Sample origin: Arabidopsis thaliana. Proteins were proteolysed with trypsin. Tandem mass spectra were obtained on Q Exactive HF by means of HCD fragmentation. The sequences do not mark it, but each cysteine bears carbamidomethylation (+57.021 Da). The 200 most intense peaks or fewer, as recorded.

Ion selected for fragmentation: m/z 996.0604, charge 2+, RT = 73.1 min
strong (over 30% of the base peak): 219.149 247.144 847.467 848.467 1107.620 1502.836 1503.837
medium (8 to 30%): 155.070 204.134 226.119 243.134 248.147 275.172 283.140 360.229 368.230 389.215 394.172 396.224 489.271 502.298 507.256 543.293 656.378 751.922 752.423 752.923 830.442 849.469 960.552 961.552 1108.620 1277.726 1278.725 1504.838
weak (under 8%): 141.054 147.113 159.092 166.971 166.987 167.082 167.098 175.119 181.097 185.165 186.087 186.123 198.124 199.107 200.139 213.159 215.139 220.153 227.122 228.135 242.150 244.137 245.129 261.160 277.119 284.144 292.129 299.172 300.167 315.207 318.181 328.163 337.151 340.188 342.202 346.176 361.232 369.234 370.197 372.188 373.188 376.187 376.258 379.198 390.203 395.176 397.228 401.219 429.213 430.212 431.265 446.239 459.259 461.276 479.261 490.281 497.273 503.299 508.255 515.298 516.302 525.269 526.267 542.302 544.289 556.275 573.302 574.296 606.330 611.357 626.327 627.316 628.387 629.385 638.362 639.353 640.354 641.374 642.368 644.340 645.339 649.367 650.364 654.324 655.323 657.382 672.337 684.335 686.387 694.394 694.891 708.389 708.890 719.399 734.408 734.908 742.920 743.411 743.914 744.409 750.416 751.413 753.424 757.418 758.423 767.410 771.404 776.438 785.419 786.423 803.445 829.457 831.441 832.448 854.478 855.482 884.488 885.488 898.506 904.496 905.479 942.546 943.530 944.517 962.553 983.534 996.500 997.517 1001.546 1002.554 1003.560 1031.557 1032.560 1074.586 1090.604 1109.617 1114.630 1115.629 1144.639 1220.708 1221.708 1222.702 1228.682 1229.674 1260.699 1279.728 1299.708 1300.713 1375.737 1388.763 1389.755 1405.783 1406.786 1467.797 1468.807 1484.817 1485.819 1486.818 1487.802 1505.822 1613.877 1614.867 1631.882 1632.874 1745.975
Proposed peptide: FVIEPQGLFLPTFLNAGK - firm
Modifications: none
Molecular formula: C97H147N21O24
Precursor mass error: +6.8 ppm
Bonds covered: 16 of 17
From protein: 12S seed storage protein CRB (CRB, P15456)
Location: 71-88
Taxon: Arabidopsis thaliana
Peak identities: 847.467 y8 | 247.144 b2 | 848.467 y8 isotope | 1502.836 y14 | 219.149 a2 | 1503.837 y14 isotope | 1107.620 y10 | 960.552 y9 | 1277.726 y12 | 360.229 b3 | 226.119 internal PQ | 751.922 y14^2 | 1108.620 y10 isotope | 752.423 y14^2 isotope | 1278.725 y12 isotope | 243.134 internal IE | 656.378 internal PQGLFL | 283.140 internal PQG | 1504.838 y14 2nd isotope | 961.552 y9 isotope | 396.224 internal PQGL | 389.215 y4 | 543.293 internal PQGLF | 489.271 b4 | 502.298 y5 | 248.147 b2 isotope | 830.442 y8-NH3 | 849.469 y8 2nd isotope | 752.923 y14^2 2nd isotope | 275.172 y3 | 204.134 y2 | 649.367 y6 | 644.340 internal PTFLNA | 1220.708 y11 | 461.276 a4 | 1109.617 y10 2nd isotope | 215.139 internal IE-CO | 1279.728 y12 2nd isotope | 198.124 internal PQ-CO | 743.411 y14-NH3^2 | 657.382 internal PQGLFL isotope | 1485.819 y14-NH3 | 1221.708 y11 isotope | 829.457 y8-H2O | 220.153 a2 isotope | 573.302 internal PTFLN | 431.265 internal GLFL | 342.202 internal VIE | 361.232 b3 isotope | 213.159 internal VI | 743.914 y14-NH3^2 isotope | 1486.818 y14-NH3 isotope | 318.181 internal GLF | 1632.874 y15 isotope | 962.553 y9 2nd isotope | 1631.882 y15 | 1405.783 y13 | 459.259 internal FLPT | 186.087 internal QG | 750.416 y7 | 1388.763 y13-NH3 | 831.441 y8-NH3 isotope | 299.172 internal QGL | 185.165 internal VI-CO | 147.113 y1 | 884.488 b8 | 346.176 internal PTF | 1406.786 y13 isotope | 1389.755 y13-NH3 isotope | 372.188 y4-NH3 | 1031.557 b9 | 771.404 b7 | 645.339 internal PTFLNA isotope | 943.530 y9-NH3 | 503.299 y5 isotope | 1614.867 y15-H2O isotope | 1613.877 y15-H2O | 694.394 y13-H2O^2 | 328.163 internal PTF-H2O | 1484.817 y14-H2O | 397.228 internal PQGL isotope | 753.424 y14^2 3rd isotope | 446.239 internal QGLF | 1032.560 b9 isotope | 261.160 internal LF | 244.137 internal IE isotope | 284.144 internal PQG isotope | 1260.699 y12-NH3 | 744.409 y14-NH3^2 2nd isotope | 694.891 y13-H2O^2 isotope | 228.135 internal LN | 186.123 y2-H2O | 227.122 internal PQ isotope | 200.139 internal LN-CO | 1144.639 b10 | 373.188 y4-NH3 isotope | 181.097 internal PT-H2O | 832.448 y8-NH3 2nd isotope | 942.546 y9-H2O | 199.107 internal PT | 1003.560 a9 | 751.413 y7 isotope | 885.488 b8 isotope | 1222.702 y11 2nd isotope | 340.188 internal IEP | 742.920 y14-H2O^2